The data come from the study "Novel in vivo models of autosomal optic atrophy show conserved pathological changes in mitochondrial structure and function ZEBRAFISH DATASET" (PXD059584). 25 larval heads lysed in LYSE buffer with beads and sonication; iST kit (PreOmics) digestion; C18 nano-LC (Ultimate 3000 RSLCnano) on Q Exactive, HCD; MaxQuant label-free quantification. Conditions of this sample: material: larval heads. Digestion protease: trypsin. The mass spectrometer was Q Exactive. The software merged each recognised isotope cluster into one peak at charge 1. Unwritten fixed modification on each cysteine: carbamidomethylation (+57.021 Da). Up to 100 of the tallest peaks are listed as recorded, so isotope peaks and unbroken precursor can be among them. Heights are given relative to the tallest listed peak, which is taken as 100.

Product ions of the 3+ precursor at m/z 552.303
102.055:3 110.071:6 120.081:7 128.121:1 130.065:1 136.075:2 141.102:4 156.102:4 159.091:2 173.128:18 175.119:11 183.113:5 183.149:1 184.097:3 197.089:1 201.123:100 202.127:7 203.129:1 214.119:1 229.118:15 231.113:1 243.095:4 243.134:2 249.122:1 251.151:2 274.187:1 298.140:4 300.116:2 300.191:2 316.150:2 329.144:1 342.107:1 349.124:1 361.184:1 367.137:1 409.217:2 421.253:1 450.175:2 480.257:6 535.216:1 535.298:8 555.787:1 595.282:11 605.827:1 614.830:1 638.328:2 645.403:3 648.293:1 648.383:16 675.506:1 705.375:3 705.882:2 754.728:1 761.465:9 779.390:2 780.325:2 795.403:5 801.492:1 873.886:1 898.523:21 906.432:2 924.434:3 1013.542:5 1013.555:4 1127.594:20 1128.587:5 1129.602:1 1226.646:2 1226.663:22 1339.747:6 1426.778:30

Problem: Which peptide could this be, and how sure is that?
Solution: DLSLVNDHLLNFVR - 99%

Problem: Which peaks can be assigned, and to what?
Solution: {"110.071": "H immonium", "120.081": "F immonium", "175.119": "y1", "201.123": "a2", "202.127": "a2 isotope", "203.129": "a2 2nd isotope", "214.119": "int VN", "229.118": "b2", "251.151": "int HL", "274.187": "y2", "298.140": "b3-H2O", "300.191": "int SLV", "316.150": "b3", "329.144": "int VND", "361.184": "int NFV", "367.137": "int NDH", "421.253": "y3", "535.298": "y4", "555.787": "y9-NH3++", "648.383": "y5", "705.375": "y12-NH3++", "705.882": "y12-NH3++ isotope", "761.465": "y6", "898.523": "y7", "1013.555": "y8", "1127.594": "y9", "1226.663": "y10", "1339.747": "y11", "1426.778": "y12"}

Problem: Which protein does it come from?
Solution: PDS5 cohesin-associated factor B (pds5b, A0A0R4IP12), residues 381 to 394.